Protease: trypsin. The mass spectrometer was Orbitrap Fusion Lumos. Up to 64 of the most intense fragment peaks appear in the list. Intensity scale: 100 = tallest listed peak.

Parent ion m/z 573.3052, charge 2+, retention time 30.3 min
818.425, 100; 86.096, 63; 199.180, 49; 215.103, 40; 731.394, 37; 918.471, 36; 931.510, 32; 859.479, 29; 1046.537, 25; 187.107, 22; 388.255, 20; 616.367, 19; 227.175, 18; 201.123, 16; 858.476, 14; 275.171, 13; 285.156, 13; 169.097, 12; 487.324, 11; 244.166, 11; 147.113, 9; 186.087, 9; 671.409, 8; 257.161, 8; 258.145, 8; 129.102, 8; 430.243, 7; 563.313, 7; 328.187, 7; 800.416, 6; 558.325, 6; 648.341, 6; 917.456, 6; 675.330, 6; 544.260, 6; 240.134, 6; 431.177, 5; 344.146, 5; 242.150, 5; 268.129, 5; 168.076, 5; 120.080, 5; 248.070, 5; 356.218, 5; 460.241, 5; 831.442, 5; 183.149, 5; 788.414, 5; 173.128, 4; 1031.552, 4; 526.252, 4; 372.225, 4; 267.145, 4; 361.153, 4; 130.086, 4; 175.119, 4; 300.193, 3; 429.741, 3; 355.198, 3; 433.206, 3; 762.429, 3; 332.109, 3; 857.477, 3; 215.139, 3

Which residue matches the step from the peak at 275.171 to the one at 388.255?
A difference of 113.084 is observed; it matches leucine or isoleucine (L/I), residue mass 113.084.

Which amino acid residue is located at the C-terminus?
K = lysine.

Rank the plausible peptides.
VDISN(deam)EVLQK 99%

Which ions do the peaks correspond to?
147.11 -> y1 +K, 275.17 -> y2 +Q, 388.26 -> y3 +L, 487.32 -> y4 +V, 616.37 -> y5 +E, 731.39 -> y6 +N(deam), 818.43 -> y7 +S, 931.51 -> y8 +I, 1046.54 -> y9 +D, 215.10 -> b2 +VD, 328.19 -> b3 +I, 129.10 -> y1-H2O, 130.09 -> y1-NH3, 257.16 -> y2-H2O, 258.15 -> y2-NH3, 800.42 -> y7-H2O, 187.11 -> a2, 300.19 -> a3, 173.13 -> internal-IS-CO, 201.12 -> internal-IS, 242.15 -> internal-LQ, 332.11 -> internal-SN(deam)E, 344.15 -> internal-N(deam)EV, 431.18 -> internal-DISN(deam), 86.10 -> imm L/I

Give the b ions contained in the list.
b2 and b3.

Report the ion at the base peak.
The ion observed at m/z 818.425 is y7. It represents the last 7 residues (SNEVLQK), charge 1+.

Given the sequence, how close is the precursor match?
With a calculated m/z of 573.3061, the error comes to -1.5 ppm.